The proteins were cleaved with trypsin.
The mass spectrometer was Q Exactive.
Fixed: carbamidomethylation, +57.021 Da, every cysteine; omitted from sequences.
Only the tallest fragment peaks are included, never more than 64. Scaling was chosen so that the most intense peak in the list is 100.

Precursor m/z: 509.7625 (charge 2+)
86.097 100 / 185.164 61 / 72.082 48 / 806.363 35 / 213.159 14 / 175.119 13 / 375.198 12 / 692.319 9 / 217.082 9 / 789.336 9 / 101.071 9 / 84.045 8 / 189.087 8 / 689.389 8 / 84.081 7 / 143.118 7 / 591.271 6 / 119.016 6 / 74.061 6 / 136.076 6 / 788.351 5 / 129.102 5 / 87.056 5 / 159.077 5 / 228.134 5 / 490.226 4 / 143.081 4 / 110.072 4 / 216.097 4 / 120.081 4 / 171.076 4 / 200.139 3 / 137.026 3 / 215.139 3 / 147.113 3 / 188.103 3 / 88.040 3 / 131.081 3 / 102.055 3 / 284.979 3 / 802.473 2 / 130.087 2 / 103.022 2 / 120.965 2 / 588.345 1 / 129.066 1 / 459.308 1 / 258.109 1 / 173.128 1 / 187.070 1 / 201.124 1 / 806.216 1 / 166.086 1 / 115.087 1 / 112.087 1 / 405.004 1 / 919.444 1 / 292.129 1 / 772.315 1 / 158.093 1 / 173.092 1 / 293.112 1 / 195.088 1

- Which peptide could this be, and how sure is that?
  VINTTDAER
Estimated confidence: 0.99

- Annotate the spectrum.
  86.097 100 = L/I immonium / 185.164 61 = a2 / 72.082 48 = V immonium / 806.363 35 = y7 / 213.159 14 = b2 / 175.119 13 = y1 / 375.198 12 = y3 / 692.319 9 = y6 / 217.082 9 = internal-TD / 789.336 9 = y7-NH3 / 101.071 9 = none / 84.045 8 = E-H2O immonium / 189.087 8 = internal-TD-CO / 689.389 8 = none / 84.081 7 = none / 143.118 7 = none / 591.271 6 = y5 / 119.016 6 = none / 74.061 6 = T immonium / 136.076 6 = none / 788.351 5 = y7-H2O / 129.102 5 = none / 87.056 5 = N immonium / 159.077 5 = internal-DA-CO / 228.134 5 = internal-IN / 490.226 4 = y4 / 143.081 4 = none / 110.072 4 = none / 216.097 4 = internal-NT / 120.081 4 = none / 171.076 4 = none / 200.139 3 = internal-IN-CO / 137.026 3 = none / 215.139 3 = none / 147.113 3 = none / 188.103 3 = internal-NT-CO / 88.040 3 = D immonium / 131.081 3 = none / 102.055 3 = E immonium / 284.979 3 = none / 802.473 2 = none / 130.087 2 = none / 103.022 2 = none / 120.965 2 = none / 588.345 1 = none / 129.066 1 = none / 459.308 1 = none / 258.109 1 = none / 173.128 1 = none / 187.070 1 = internal-DA / 201.124 1 = none / 806.216 1 = none / 166.086 1 = none / 115.087 1 = none / 112.087 1 = R-NH3 immonium / 405.004 1 = none / 919.444 1 = y8 / 292.129 1 = none / 772.315 1 = none / 158.093 1 = y1-NH3 / 173.092 1 = none / 293.112 1 = none / 195.088 1 = none

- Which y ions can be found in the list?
  y1, y3, y4, y5, y6, y7 and y8.

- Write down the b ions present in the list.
  b2.

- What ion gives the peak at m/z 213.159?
  The peak at m/z 213.159 is assigned to b2, which represents the first 2 residues (VI), charge 1+.